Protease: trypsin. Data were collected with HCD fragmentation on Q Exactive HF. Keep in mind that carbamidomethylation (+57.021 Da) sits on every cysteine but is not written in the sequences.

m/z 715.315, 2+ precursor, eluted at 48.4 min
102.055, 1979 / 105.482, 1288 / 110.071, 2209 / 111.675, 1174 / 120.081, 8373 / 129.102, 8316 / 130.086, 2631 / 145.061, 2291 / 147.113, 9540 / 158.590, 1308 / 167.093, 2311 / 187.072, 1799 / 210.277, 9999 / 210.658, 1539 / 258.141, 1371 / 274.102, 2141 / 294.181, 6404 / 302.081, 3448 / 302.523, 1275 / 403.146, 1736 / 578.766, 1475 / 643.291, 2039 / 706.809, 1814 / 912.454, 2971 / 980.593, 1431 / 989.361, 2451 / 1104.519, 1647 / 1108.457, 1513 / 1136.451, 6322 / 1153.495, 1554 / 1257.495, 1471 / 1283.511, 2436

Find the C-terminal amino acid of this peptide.
Residue: lysine (K).

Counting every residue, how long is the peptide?
A total of 12 residues.

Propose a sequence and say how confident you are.
SGEEDEREGFFK (0.99)

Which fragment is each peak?
immonium E 102.055
immonium F 120.081
y1-18 129.102
y1-17 130.086
b2 145.061
y1 147.113
int(GE) 187.072
b3 274.102
y2 294.181
b4 403.146
y9(2+) 578.766
y10(2+) 643.291
parent-17(2+) 706.809
y7 912.454
a10 1108.457
b10 1136.451
b11 1283.511

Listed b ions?
b2, b3, b4, b10 and b11.

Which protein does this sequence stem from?
Phosphatidylinositol 4-kinase beta 1 (PI4KB1, Q9FMJ0), residues 416 to 427; the same sequence is also encoded elsewhere (other genes: 4).

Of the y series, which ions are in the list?
y1, y2, y7, y9 and y10.

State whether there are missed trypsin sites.
Number missed: 1, directly after R7.